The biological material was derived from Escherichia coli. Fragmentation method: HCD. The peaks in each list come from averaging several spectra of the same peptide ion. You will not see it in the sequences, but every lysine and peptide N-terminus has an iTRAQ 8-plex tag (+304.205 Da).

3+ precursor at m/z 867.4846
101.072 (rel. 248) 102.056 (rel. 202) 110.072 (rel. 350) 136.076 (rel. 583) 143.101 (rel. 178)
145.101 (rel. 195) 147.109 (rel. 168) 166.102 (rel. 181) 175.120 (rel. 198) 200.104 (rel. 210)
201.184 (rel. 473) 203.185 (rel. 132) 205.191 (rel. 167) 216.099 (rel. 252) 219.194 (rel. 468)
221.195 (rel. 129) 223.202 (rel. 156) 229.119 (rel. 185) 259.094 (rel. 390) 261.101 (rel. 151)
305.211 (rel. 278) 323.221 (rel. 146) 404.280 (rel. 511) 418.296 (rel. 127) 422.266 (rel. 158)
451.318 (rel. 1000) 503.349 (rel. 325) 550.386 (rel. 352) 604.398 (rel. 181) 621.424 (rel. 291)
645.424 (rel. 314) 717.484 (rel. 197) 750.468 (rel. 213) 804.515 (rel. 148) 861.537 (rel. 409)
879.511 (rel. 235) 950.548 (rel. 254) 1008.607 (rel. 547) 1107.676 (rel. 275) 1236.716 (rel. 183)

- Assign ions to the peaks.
  101.072: imm(Q), 102.056: imm(E), 200.104: internal QA, 216.099: internal SQ, 229.119: internal VE, 259.094: internal EE, 305.211: tag ion, 404.280: b(1), 451.318: y(1), 503.349: b(2), 550.386: y(2), 604.398: b(3), 621.424: y(3), 717.484: b(4), 750.468: y(4), 804.515: b(5), 861.537: b(6), 879.511: y(5), 950.548: y(6), 1008.607: b(7), 1107.676: b(8), 1236.716: b(9)

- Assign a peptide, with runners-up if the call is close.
  VVTLSGFVESQAQAEEAVK
Match confidence: 99%

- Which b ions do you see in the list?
  b1, b2, b3, b4, b5, b6, b7, b8 and b9.